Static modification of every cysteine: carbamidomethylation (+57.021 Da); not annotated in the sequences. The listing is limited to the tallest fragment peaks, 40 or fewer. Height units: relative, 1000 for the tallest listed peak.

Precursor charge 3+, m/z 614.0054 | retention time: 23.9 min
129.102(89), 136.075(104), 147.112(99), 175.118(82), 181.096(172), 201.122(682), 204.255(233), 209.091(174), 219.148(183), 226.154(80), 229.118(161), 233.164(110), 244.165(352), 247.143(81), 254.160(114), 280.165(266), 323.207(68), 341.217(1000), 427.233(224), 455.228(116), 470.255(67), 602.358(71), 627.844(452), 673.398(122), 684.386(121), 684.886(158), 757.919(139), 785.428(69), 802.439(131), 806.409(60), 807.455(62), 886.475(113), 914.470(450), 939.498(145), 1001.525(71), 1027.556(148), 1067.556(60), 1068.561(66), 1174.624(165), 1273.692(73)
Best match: EPVFIPRPGITYEPPK
Match confidence: firm, 99%
Other possibilities: nothing close
PTMs: none
Precursor error: +0.7 ppm
Share of listed intensity explained: 49%
Cleavages seen: 9 of 15
Taxon: Mus musculus
Precursor neutral mass: 1838.994 Da
Explained peaks: 341.22 y3, 627.84 y11++, 244.17 y2, 219.15 int(VF-CO), 209.09 b2-H2O, 684.89 y12++ iso1, 757.92 y13++, 684.39 y12++, 455.23 b4-H2O, 254.16 int(PR), 136.08 imm. Y, 147.11 y1, 129.10 y1-H2O, 247.14 int(VF), 226.15 y2-H2O, 1001.53 y9, 323.21 y3-H2O, 470.26 y4, 807.46 y14++

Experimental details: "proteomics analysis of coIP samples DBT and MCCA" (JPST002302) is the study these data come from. The origin of the sample is Mus musculus. The peptides result from digestion with trypsin. The instrument in this experiment was Q Exactive; ions were fragmented by HCD.